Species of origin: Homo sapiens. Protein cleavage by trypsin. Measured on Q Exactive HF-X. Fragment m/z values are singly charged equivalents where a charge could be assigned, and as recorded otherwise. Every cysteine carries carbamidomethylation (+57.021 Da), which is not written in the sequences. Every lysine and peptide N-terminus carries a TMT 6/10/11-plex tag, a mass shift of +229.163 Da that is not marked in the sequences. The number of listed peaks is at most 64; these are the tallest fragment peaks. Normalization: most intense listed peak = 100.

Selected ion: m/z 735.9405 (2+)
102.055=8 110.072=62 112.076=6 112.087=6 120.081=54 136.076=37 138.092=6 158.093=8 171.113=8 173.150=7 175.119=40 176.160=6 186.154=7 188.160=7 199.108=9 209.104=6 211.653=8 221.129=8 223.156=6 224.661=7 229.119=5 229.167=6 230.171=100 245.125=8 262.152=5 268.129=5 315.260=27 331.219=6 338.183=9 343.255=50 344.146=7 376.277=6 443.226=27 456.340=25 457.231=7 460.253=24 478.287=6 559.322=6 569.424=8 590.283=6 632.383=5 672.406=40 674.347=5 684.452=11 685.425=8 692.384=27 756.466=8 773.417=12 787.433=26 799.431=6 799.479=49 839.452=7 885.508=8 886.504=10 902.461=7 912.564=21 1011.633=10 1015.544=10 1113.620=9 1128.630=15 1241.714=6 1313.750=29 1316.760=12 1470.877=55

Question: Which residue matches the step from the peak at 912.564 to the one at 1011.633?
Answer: A difference of 99.069 is observed; it matches valine (V), residue mass 99.068.

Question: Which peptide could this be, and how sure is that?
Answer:
1) LLLDDLVPTSR (0.99)

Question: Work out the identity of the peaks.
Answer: 175.119 (y1) | 262.152 (y2) | 460.253 (y4) | 559.322 (y5) | 672.406 (y6) | 787.433 (y7) | 902.461 (y8) | 1015.544 (y9) | 1128.630 (y10) | 343.255 (b1) | 456.340 (b2) | 569.424 (b3) | 684.452 (b4) | 799.479 (b5) | 912.564 (b6) | 1011.633 (b7) | 158.093 (y1-NH3) | 245.125 (y2-NH3) | 443.226 (y4-NH3) | 315.260 (a1) | 1470.877 (precursor) | 344.146 (int(LDD)) | 457.231 (int(LLDD)) | 112.087 (Imm-R-NH3) | 230.171 (intact tag)